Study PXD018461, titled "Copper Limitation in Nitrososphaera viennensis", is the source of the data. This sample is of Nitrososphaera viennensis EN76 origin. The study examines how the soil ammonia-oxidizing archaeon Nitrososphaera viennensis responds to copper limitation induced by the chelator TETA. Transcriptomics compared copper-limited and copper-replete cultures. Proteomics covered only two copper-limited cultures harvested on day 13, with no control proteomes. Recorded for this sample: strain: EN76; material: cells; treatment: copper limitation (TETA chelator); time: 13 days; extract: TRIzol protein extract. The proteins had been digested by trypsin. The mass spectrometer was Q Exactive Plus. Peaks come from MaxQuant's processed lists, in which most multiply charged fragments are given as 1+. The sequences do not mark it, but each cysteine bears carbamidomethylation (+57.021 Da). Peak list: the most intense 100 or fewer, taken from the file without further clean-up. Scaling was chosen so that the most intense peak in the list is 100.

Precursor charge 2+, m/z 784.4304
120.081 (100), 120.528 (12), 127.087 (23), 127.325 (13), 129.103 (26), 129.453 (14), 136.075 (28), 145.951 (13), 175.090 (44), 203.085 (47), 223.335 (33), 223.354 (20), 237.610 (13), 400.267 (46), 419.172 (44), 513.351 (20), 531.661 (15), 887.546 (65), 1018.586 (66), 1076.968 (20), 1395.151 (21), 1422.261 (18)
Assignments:
mz,ion
120.081,immonium F
129.103,y(1)-H2O
175.090,a(2)
203.085,b(2)
400.267,y(3)
419.172,b(4)-H2O
513.351,y(4)
887.546,y(7)
1018.586,y(8)
Rank 1: AMFSIMNFLLPRK [fairly high]
Molecular formula: C73H118N18O16S2
Error: +3.1 ppm
Intensity explained: 65%
Cleavages seen: 5 of 12
From protein: Phosphoenolpyruvate carboxykinase (ATP) (pckA, A0A060HP76)